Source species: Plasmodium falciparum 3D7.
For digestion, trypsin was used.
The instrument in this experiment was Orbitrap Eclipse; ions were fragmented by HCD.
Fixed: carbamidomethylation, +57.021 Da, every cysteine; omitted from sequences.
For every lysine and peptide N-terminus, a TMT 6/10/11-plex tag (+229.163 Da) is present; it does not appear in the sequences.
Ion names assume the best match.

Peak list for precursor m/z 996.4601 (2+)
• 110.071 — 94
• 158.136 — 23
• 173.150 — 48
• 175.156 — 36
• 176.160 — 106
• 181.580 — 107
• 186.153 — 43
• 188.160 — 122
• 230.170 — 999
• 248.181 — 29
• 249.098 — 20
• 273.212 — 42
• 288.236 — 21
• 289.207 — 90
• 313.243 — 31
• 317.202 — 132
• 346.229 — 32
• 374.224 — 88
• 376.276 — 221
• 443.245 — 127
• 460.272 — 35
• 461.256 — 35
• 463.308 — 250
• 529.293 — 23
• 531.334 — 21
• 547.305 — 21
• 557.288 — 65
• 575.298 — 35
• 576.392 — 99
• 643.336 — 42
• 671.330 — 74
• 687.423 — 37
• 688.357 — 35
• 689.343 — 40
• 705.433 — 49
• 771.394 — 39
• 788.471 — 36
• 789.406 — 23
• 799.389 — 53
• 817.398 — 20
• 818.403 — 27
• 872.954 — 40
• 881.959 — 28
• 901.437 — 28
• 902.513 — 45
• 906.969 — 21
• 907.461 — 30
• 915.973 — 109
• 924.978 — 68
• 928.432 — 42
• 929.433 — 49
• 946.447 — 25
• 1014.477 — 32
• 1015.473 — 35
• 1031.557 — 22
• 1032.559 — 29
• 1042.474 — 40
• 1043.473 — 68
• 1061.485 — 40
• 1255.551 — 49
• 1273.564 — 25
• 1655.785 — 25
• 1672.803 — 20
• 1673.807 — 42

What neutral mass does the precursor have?
Neutral mass: 1990.906 Da; formula: (m/z − 1.00728) × 2.

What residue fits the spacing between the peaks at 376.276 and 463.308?
The interval measures 87.032 and matches serine (S), residue mass 87.032.

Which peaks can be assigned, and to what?
376.276 is y1 +K; 463.308 is y2 +S; 576.392 is y3 +I; 705.433 is y4 +E; 317.202 is b1 +S; 374.224 is b2 +G; 687.423 is y4-H2O; 788.471 is y5-CH4SO; 902.513 is y6-CH4SO; 1031.557 is y7-CH4SO; 443.245 is b3-H3PO4; 557.288 is b4-H3PO4; 671.330 is b5-H3PO4; 799.389 is b6-H3PO4; 928.432 is b7-H3PO4; 1042.474 is b8-H3PO4; 289.207 is a1; 346.229 is a2; 230.170 is whole tag; 929.433 is b7-H3PO4 13C; 1032.559 is y7-CH4SO 13C

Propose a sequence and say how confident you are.
SGS[+79.9663]NNQENM[+15.9949]EISK
Confidence: 99%

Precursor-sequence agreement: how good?
The m/z calculates to 996.4609, so the error is -0.8 ppm.

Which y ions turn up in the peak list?
y1, y2, y3 and y4.

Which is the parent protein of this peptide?
Uncharacterized protein (PF3D7_1127900, Q8II84), residues 262 to 274.